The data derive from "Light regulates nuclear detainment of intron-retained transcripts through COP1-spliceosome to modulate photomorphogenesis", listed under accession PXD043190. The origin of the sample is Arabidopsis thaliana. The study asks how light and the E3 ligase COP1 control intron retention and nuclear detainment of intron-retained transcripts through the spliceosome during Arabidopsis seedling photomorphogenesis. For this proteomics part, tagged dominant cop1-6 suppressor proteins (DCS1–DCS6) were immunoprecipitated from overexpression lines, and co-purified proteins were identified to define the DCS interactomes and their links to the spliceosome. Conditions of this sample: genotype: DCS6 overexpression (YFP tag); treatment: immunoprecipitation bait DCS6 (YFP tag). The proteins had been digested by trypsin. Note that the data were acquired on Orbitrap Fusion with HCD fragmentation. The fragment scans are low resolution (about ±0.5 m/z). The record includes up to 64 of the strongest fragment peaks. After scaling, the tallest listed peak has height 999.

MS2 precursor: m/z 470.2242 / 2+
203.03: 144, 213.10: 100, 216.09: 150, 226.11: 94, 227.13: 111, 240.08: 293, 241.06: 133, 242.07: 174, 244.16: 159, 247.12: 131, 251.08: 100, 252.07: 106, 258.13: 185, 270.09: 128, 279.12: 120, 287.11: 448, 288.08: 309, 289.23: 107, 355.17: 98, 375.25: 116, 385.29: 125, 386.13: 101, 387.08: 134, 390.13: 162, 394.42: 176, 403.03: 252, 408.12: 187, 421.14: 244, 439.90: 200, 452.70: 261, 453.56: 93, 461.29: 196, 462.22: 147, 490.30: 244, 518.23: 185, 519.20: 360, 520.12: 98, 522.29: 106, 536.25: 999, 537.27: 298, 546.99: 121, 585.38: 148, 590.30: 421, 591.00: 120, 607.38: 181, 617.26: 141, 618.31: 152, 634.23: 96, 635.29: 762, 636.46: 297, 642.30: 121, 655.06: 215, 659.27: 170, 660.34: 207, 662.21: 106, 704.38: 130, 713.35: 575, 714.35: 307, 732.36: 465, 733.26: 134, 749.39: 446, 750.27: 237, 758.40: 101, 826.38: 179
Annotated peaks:
- b2-H2O, 240.08
- b2, 258.13
- y3-H2O, 287.11
- b3, 421.14
- precursor-H2O^2, 461.29
- b4-H2O, 518.23
- y5, 519.20
- y5 M+1, 520.12
- b4, 536.25
- b4 M+1, 537.27
- b5-H2O, 617.26
- b5-NH3, 618.31
- b5, 635.29
- b5 M+1, 636.46
- b6, 749.39
- b6 M+1, 750.27
Candidates:
* KEYDVNTA	95%
Formula: C40H62N10O16; Calculated monoisotopic mass: 938.4345 Da; Precursor mass error: -0.7 ppm; Matched intensity: 39%; Order not shown by the fragments: K1-E2, T7-A8